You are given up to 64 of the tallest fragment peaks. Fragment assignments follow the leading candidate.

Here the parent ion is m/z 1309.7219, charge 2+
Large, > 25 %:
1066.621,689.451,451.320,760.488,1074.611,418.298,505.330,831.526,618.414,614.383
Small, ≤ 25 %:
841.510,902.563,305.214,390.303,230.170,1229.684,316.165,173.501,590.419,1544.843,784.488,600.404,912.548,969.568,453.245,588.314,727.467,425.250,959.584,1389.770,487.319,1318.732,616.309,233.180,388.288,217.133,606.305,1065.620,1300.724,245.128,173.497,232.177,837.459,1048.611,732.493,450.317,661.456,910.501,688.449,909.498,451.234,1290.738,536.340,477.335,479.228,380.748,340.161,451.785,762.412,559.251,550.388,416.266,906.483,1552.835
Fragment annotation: 451.320 -> y1, 614.383 -> y2, 727.467 -> y3, 784.488 -> y4, 841.510 -> y5, 912.548 -> y6, 969.568 -> y7, 1066.621 -> y8, 1229.684 -> y9, 1300.724 -> y10, 1544.843 -> y12, 418.298 -> b1, 505.330 -> b2, 618.414 -> b3, 689.451 -> b4, 760.488 -> b5, 831.526 -> b6, 902.563 -> b7, 959.584 -> b8, 1074.611 -> b9, 1318.732 -> b11, 1389.770 -> b12, 1552.835 -> b13, 487.319 -> b2-H2O, 600.404 -> b3-H2O, 390.303 -> a1, 477.335 -> a2, 590.419 -> a3, 661.456 -> a4, 732.493 -> a5, 1290.738 -> a11, 217.133 -> int PF-CO, 245.128 -> int PF, 316.165 -> int PFA, 340.161 -> int PGAGG, 453.245 -> int PGAGGL, 479.228 -> int PFAY, 305.214 -> intact tag
Rank 1: (+304.21)-LSLAAAAGDPFAYPGAGGLYK(+304.21)
Certainty: high
PTMs: a TMTpro tag on the N-terminus and a TMTpro tag on K21
Precursor error: -4.2 ppm
Explained intensity: 86%
Bond coverage: 19 of 20
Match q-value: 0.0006
Measured neutral mass: 2617.429 Da

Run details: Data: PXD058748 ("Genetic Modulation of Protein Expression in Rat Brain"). Sample species: Rattus norvegicus. Conditions of this sample: material: whole brain. The protein sample was treated with trypsin for digestion. Instrument: Orbitrap Fusion, HCD.